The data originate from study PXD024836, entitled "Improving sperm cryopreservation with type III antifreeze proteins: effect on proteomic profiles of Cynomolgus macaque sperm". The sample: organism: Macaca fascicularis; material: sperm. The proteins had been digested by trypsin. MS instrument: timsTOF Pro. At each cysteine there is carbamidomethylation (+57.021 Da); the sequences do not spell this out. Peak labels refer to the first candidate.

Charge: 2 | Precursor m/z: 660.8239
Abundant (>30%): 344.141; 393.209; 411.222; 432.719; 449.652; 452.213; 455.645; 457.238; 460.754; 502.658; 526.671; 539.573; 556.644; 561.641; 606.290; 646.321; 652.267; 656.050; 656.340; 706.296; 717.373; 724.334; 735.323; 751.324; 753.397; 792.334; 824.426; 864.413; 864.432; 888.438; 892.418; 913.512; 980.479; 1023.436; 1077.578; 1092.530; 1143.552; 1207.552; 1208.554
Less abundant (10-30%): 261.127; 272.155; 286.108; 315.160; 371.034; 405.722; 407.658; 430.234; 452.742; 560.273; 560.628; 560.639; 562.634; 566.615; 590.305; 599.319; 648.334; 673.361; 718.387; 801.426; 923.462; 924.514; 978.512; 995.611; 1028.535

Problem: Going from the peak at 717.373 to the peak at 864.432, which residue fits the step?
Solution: The observed gap, 147.059, agrees with the residue mass of phenylalanine (F), 147.068.

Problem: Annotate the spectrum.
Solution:
- y5, 717.37
- y6 +F, 864.43
- y6^2, 432.72
- y8 +DL, 1092.53
- y9 +D, 1207.55
- b3 +LDD, 344.14
- b4 +L, 457.24
- b6 +FM[Oxidation], 751.32
- b7 +I, 864.41
- y7-64, 913.51
- y8-64, 1028.54
- y9 M+1, 1208.55

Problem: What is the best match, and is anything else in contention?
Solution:
1. LDDLFM[Oxidation]IFYK, 99%

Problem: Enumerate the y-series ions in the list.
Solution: y5, y6, y8 and y9.

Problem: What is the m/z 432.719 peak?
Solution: You are looking at y6^2 at m/z 432.719, which corresponds to the last 6 residues (FMIFYK), charge 2+.